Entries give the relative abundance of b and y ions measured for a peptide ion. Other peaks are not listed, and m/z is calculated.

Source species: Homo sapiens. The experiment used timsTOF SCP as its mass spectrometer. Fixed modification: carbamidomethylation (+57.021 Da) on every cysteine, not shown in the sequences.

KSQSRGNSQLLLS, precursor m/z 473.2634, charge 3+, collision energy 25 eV
423.215 (21%) b8^2 / 487.244 (100%) b9^2 /
543.786 (41%) b10^2 / 587.326 (23%) b5 /
600.328 (51%) b11^2 / 601.828 (23%) y11^2 /
644.347 (12%) b6 / 656.870 (16%) b12^2 /
845.422 (16%) b8 / 973.481 (19%) b9 /
1086.565 (13%) b10

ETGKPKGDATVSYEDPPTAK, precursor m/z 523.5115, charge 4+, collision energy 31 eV
288.119 (29%) b3 / 319.198 (40%) y3 /
416.214 (17%) b4 / 416.250 (43%) y4 /
460.722 (37%) y8^2 / 513.267 (41%) b5 /
513.303 (100%) y5 / 542.785 (41%) b11^2 /
586.301 (32%) b12^2 / 604.296 (26%) y11^2 /
628.330 (25%) y6 / 641.362 (24%) b6 /
667.833 (54%) b13^2 / 698.383 (19%) b7 /
757.373 (16%) y7 / 813.410 (18%) b8 /
920.436 (23%) y8 / 981.494 (8%) y19^2 /
985.495 (27%) b10

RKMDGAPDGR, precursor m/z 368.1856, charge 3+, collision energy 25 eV
232.140 (81%) y2 / 347.167 (44%) y3 /
416.244 (42%) b3 / 444.220 (100%) y4 /
531.271 (49%) b4 / 572.279 (54%) y6 /
588.292 (78%) b5 / 659.329 (22%) b6 /
818.346 (63%) y8

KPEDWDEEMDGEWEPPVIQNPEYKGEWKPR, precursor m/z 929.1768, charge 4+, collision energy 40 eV
470.225 (46%) b4 / 532.288 (73%) y8^2 /
580.732 (100%) b9^2 / 586.346 (71%) y4 /
596.809 (72%) y9^2 / 638.245 (87%) b10^2 /
645.336 (92%) y10^2 / 666.756 (93%) b11^2 /
715.389 (59%) y5 / 731.277 (86%) b12^2 /
771.331 (71%) b6 / 824.317 (91%) b13^2 /
872.462 (71%) y14^2 / 888.838 (61%) b14^2 /
900.373 (78%) b7 / 920.989 (79%) y15^2 /
969.515 (99%) y16^2 / 1029.416 (7%) b8 /
1034.036 (60%) y17^2 / 1063.568 (6%) y8 /
1127.076 (86%) y18^2 / 1160.456 (39%) b9 /
1275.483 (68%) b10 / 1461.547 (29%) b12

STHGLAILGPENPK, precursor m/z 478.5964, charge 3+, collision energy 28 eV
244.129 (48%) y4^2 / 292.656 (49%) y5^2 /
321.166 (38%) y6^2 / 326.146 (31%) b3 /
358.208 (55%) y3 / 383.167 (44%) b4 /
487.251 (34%) y4 / 496.251 (27%) b5 /
567.289 (56%) b6 / 584.304 (57%) y5 /
595.812 (38%) b12^2 / 641.325 (69%) y6 /
644.338 (16%) b13^2 / 680.373 (26%) b7 /
754.409 (100%) y7 / 793.457 (42%) b8 /
850.478 (30%) b9

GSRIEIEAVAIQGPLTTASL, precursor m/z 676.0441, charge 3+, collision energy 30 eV
414.246 (67%) b4 / 428.730 (92%) b8^2 /
478.264 (87%) b9^2 / 492.266 (100%) y5 /
513.783 (89%) b10^2 / 570.325 (84%) b11^2 /
656.373 (45%) b6 / 702.403 (28%) y7 /
759.425 (34%) y8 / 785.415 (60%) b7 /
856.452 (82%) b8 / 887.483 (50%) y9 /
904.499 (77%) b18^2 / 955.521 (33%) b9 /
1026.558 (34%) b10 / 1267.700 (18%) b12 /
1324.722 (46%) b13

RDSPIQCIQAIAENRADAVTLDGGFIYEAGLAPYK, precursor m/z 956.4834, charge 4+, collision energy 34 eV
407.229 (100%) y3 / 478.266 (40%) y4 /
506.261 (40%) y9^2 / 562.803 (60%) y10^2 /
591.350 (19%) y5 / 636.337 (56%) y11^2 /
648.372 (37%) y6 / 664.848 (8%) y12^2 /
693.359 (63%) y13^2 / 719.409 (33%) y7 /
848.451 (28%) y8 / 969.976 (35%) b17^2 /
970.477 (30%) b8 / 1005.495 (16%) b18^2 /
1011.515 (24%) y9 / 1055.029 (27%) b19^2 /
1105.553 (46%) b20^2 / 1124.599 (33%) y10 /
1162.095 (38%) b21^2 / 1171.095 (38%) y22^2 /
1271.667 (14%) y11 / 1276.630 (31%) b24^2 /
1406.706 (26%) b26^2

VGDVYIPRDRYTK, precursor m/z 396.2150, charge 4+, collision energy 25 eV
272.124 (32%) b3 / 411.224 (33%) y3 /
419.730 (7%) y6^2 / 450.751 (55%) b8^2 /
468.257 (59%) y7^2 / 508.264 (29%) b9^2 /
524.799 (32%) y8^2 / 567.325 (39%) y4 /
606.330 (96%) y9^2 / 647.340 (25%) b6 /
655.864 (100%) y10^2 / 682.352 (36%) y5 /
713.378 (39%) y11^2 / 744.393 (37%) b7 /
900.494 (20%) b8 / 935.506 (28%) y7

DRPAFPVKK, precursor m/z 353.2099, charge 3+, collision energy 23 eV
275.208 (34%) y2 / 369.188 (72%) b3 /
374.276 (79%) y3 / 440.225 (95%) b4 /
471.329 (74%) y4 / 587.294 (100%) b5 /
618.397 (72%) y5

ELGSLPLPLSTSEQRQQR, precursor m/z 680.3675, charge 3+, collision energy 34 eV
300.155 (100%) b3 / 665.347 (46%) y11^2 /
770.416 (60%) y13^2 / 826.958 (95%) y14^2 /
898.984 (96%) y16^2